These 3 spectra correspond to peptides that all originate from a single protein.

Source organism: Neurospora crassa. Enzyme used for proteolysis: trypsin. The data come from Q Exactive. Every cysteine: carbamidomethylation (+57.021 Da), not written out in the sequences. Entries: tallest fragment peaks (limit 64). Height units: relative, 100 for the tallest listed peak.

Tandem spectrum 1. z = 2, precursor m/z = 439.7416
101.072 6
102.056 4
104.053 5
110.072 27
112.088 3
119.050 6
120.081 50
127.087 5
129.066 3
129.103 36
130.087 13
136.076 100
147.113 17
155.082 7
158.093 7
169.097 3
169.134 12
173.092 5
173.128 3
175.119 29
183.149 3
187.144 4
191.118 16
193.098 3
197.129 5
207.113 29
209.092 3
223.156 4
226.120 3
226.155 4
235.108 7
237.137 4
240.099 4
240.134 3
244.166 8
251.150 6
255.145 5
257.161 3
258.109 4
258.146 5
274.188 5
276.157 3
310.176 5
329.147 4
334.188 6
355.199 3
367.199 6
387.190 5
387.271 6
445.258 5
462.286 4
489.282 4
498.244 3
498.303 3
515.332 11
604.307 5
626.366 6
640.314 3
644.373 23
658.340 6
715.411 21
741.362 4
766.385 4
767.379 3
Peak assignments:
  175.119 y1
  274.188 y2
  387.271 y3
  515.332 y4
  644.373 y5
  715.411 y6
  235.108 b2
  158.093 y1-NH3
  257.161 y2-NH3
  498.303 y4-NH3
  626.366 y5-H2O
  207.113 a2
  240.099 int EQ-H2O
  258.109 int EQ
  329.147 int AEQ
  101.072 imm(Q)
  102.056 imm(E)
  112.088 imm(R-NH3)
  136.076 imm(Y)
Best hit: YAEQLVR
Conf.: near certain, 99%

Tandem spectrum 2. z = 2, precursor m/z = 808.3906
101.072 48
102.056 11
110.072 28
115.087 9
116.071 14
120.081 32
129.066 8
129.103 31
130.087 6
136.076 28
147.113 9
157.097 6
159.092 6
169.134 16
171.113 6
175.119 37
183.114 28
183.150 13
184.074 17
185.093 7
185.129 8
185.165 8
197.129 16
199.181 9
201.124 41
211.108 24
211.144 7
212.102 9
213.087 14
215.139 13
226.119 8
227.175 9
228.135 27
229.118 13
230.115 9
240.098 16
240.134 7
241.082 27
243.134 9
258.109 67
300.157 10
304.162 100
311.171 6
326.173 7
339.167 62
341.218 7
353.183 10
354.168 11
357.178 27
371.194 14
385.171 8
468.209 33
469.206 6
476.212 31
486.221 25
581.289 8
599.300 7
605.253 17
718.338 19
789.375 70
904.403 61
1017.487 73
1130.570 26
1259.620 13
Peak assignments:
  175.119 y1
  304.162 y2
  476.212 y4
  605.253 y5
  718.338 y6
  789.375 y7
  904.403 y8
  1017.487 y9
  1130.570 y10
  1259.620 y11
  229.118 b2
  357.178 b3
  486.221 b4
  599.300 b5
  211.108 b2-H2O
  339.167 b3-H2O
  468.209 b4-H2O
  581.289 b5-H2O
  102.056 a1
  201.124 a2
  185.129 int AL
  199.181 int IL-CO
  215.139 int EI-CO
  227.175 int IL
  228.135 int VQ
  230.115 int QE-CO
  240.098 int QE-H2O
  243.134 int EI
  258.109 int QE
  300.157 int LDA
  353.183 int QEI-H2O
  371.194 int QEI
  101.072 imm(Q)
Best hit: EVQEILDALEGDER
Conf.: near certain, 99%

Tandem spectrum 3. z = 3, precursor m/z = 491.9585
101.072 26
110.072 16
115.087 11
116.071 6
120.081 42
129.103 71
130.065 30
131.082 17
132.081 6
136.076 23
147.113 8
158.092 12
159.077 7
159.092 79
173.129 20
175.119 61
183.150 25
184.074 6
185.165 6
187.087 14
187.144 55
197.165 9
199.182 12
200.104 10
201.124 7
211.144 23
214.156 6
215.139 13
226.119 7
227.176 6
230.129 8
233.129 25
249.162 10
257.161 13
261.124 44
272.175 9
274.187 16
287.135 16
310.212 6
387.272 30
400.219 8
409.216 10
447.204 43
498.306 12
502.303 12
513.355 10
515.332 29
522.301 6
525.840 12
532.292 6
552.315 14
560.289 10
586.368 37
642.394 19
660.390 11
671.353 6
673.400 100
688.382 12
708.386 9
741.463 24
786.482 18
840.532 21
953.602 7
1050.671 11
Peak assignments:
  175.119 y1
  274.187 y2
  387.272 y3
  515.332 y4
  586.368 y5
  673.400 y6
  786.482 y7
  502.303 b4
  688.382 b5
  158.092 y1-NH3
  257.161 y2-NH3
  498.306 y4-NH3
  671.353 b5-NH3
  660.390 a5
  287.135 int SAQ
  400.219 int LSAQ
  447.204 int PYW
  560.289 int LPYW
  101.072 imm(Q)
  136.076 imm(Y)
  159.092 imm(W)
Best hit: KLPYWLSAQIVR
Conf.: near certain, 99%

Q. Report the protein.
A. Small ribosomal subunit protein mS27 (mrp13, Q7RYW7).

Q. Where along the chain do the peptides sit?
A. KLPYWLSAQIVR (149-160), EVQEILDALEGDER (218-231), YAEQLVR (292-298).

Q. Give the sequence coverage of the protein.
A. 8% of the protein: 33 of 396 residues.